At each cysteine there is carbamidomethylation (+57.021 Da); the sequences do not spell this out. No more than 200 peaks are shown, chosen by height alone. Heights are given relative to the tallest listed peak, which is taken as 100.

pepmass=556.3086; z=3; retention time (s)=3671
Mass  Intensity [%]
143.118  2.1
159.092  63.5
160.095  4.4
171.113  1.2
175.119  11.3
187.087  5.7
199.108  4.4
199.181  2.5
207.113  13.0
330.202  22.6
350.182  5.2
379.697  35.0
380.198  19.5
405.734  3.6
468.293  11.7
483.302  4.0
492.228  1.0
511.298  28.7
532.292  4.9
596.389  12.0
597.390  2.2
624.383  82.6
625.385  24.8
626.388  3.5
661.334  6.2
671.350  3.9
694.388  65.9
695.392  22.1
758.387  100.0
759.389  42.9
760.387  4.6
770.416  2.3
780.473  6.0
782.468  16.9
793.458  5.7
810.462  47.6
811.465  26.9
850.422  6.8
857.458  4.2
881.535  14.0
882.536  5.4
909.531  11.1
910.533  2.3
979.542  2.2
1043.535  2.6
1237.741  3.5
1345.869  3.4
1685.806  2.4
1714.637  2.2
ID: RSAPVIWVPEM(ox)LPR
Match confidence: 0.99
Modified residues: oxidation on M11 | Elemental formula: C76H123N21O19S | Calculated mass: 1665.9025 Da | Error: +0.9 ppm | Intensity explained: 89% | Measured neutral mass: 1665.904 Da | Order not shown by the fragments: R1-V5, M11-P13
Marked peaks:
y_1: 175.12
y_4: 532.29
y_5: 661.33
y_6: 758.39
y_6^2: 379.70
y_7: 857.46
y_8: 1043.54
b_5: 511.30
b_6: 624.38
b_7: 810.46
b_7^2: 405.73
b_8: 909.53
y_4-CH4SO: 468.29
y_6-CH4SO: 694.39
y_7-CH4SO: 793.46
y_8-CH4SO: 979.54
a_5: 483.30
a_6: 596.39
a_7: 782.47
a_8: 881.54
imm(W): 159.09
imm(W) M+1: 160.10
y_6^2 M+1: 380.20
a_6 M+1: 597.39
b_6 M+1: 625.39
b_6 M+2: 626.39
y_6-CH4SO M+1: 695.39
y_6 M+1: 759.39
y_6 M+2: 760.39
b_7 M+1: 811.47
a_8 M+1: 882.54
b_8 M+1: 910.53

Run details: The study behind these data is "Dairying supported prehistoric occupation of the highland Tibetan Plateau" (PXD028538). Paleoproteomic study of ancient dental calculus from 40 individuals at archaeological sites across the interior Tibetan Plateau, spanning the late Neolithic to the Imperial period, to trace the onset of dairy consumption. Individuals were grouped by whether they came from arable or non-arable (high-altitude steppe) regions. Extraction blanks and ancient sheep bone positive controls were processed with each of five extraction batches. Experimental condition: extract: SP3 protein extraction, tryptic peptides. Cleavage enzyme: trypsin. Data were collected on Q Exactive.